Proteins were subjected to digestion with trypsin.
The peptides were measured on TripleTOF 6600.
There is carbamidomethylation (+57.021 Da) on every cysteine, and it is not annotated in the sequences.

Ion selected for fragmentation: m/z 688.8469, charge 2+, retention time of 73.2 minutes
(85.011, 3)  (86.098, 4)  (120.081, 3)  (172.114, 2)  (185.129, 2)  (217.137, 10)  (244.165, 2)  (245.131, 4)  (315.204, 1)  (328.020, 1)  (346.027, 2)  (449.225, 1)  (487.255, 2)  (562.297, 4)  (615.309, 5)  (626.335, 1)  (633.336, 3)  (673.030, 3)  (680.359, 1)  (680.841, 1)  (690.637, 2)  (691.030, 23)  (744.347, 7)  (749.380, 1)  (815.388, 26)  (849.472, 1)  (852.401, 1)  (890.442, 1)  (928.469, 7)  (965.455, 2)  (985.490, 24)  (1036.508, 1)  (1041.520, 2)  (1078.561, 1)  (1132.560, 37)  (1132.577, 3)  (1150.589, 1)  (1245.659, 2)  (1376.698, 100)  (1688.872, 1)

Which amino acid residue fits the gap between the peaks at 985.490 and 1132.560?
Peak-to-peak difference 147.070; matches phenylalanine (F), residue mass 147.068.

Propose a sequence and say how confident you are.
MLFGLAEQGDAPK (98%)

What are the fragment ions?
y2 244.17
y3 315.20
y5 487.26
y6 615.31
y7 744.35
y8 815.39
y9 928.47
y10 985.49
y11 1132.56
y12 1245.66
b2 245.13
b4 449.23
b5 562.30
b6 633.34
b8 890.44
a2 217.14
internal-LA 185.13
imm L/I 86.10
imm F 120.08

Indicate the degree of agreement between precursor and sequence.
Theoretical m/z = 688.8476, thus error = -1.0 ppm.